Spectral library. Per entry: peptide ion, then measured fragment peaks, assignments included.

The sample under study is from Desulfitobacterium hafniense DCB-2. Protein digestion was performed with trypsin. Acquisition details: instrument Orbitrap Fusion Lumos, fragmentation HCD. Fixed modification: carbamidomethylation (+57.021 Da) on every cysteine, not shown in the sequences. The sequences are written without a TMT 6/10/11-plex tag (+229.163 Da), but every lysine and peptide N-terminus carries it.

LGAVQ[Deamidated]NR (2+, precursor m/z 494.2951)
-----
101.072 (3)
102.056 (9)
112.088 (12) <immonium R-NH3>
115.087 (6)
116.071 (6)
153.067 (3)
157.073 (5)
158.093 (21) <y1-NH3>
166.054 (14)
171.114 (4) <int AV>
173.151 (5)
175.120 (60) <y1>
176.161 (5)
178.251 (3)
181.062 (3)
186.154 (6)
188.161 (9)
195.078 (4)
199.109 (15)
212.104 (5)
213.088 (6)
226.084 (5)
227.068 (3)
228.136 (7) <int GAV>
229.120 (6) <int VQ[Deamidated]>
230.172 (100) <whole tag>
238.084 (8)
242.152 (5)
244.094 (3) <int Q[Deamidated]N>
254.126 (4)
255.110 (15)
263.108 (23)
272.137 (41) <y2-NH3>
280.161 (4)
289.164 (85) <y2>
296.199 (3)
313.209 (3)
315.262 (23) <a1>
323.137 (4)
343.257 (28) <b1>
357.179 (3) <int GAVQ[Deamidated]>
366.143 (13)
376.279 (12)
377.208 (7)
383.170 (6)
384.154 (5)
384.263 (3)
387.273 (3)
397.737 (4)
398.239 (15)
400.279 (27) <b2>
401.181 (7) <y3-NH3>
414.294 (16)
418.207 (6) <y3>
443.321 (25) <a3>
471.316 (100) <b3>
477.327 (7)
485.292 (5) <precursor-H2O++>
485.783 (11) <precursor-NH3++>
490.293 (4)
500.250 (4) <y4-NH3>
513.327 (9)
514.330 (9)
515.341 (3)
517.280 (7) <y4>
528.338 (4)
542.390 (21) <a4>
543.338 (19)
559.314 (3)
560.318 (3)
560.365 (7)
564.359 (11)
570.385 (64) <b4>
577.326 (8)
578.328 (8)
588.314 (6) <y5>
596.364 (3)
597.367 (3)
600.323 (6)
618.333 (7)
628.309 (6) <y6-NH3>
635.397 (4)
643.400 (3)
645.335 (48) <y6>
661.366 (4)
671.395 (5)
671.433 (17) <a5>
699.428 (51) <b5>
716.455 (4)
740.417 (4)
758.420 (26)
768.451 (4)
785.475 (4) <a6>
812.431 (14)
813.474 (9) <b6>
814.451 (4)
815.442 (14)
829.457 (57)
830.457 (74)
832.467 (60)
-----
Estimated confidence: 0.99

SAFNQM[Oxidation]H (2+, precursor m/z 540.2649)
-----
100.113 (1)
101.072 (6) <immonium Q>
110.072 (63) <immonium H>
112.088 (2)
116.071 (2)
120.082 (21) <immonium F>
124.088 (1)
132.078 (3)
146.082 (1)
156.078 (100) <y1>
166.062 (2)
166.099 (1)
167.083 (1)
167.094 (1)
173.130 (2)
173.151 (1)
176.083 (4)
176.161 (2)
177.115 (1)
178.252 (8)
188.161 (1)
193.110 (4)
194.094 (1)
195.078 (1)
204.078 (1)
205.110 (1)
209.057 (1)
211.084 (2)
212.104 (2)
213.100 (1)
221.105 (11)
226.084 (4)
230.172 (15) <whole tag>
239.115 (24) <y2-CH4SO>
243.110 (3) <int NQ>
257.108 (1)
262.120 (5) <int FN>
268.160 (2)
285.104 (6) <y2-H2O>
289.209 (6) <a1>
303.114 (6) <y2>
304.143 (1)
309.121 (1)
310.105 (1)
317.205 (16) <b1>
324.204 (3)
325.181 (9)
326.148 (1)
333.695 (3)
344.189 (2)
349.165 (2)
350.148 (7)
360.247 (11) <a2>
367.175 (2) <y3-CH4SO>
370.231 (2) <b2-H2O>
373.153 (2)
388.242 (64) <b2>
389.211 (3)
405.268 (1)
413.162 (1) <y3-H2O>
413.211 (2)
414.147 (2) <y3-NH3>
422.215 (2)
443.743 (2)
446.182 (1)
447.166 (2)
465.738 (4)
472.746 (1)
476.748 (2)
481.218 (2) <y4-CH4SO>
485.262 (3)
486.269 (3)
490.746 (1)
499.752 (7)
507.316 (17) <a3>
508.265 (13) <precursor-CH4SO++>
535.311 (60) <b3>
552.338 (5)
578.355 (1)
604.333 (4)
621.359 (20) <a4>
631.344 (2) <b4-H2O>
648.373 (1)
649.355 (76) <b4>
666.381 (25)
692.397 (8)
732.392 (2)
733.424 (3)
749.418 (32) <a5>
759.404 (2) <b5-H2O>
760.387 (5) <b5-NH3>
777.413 (64) <b5>
815.430 (8)
832.456 (3)
843.424 (5)
851.462 (2)
858.393 (2)
860.451 (16) <b6-CH4SO>
878.463 (4)
924.451 (2) <b6>
-----
Estimated confidence: 0.99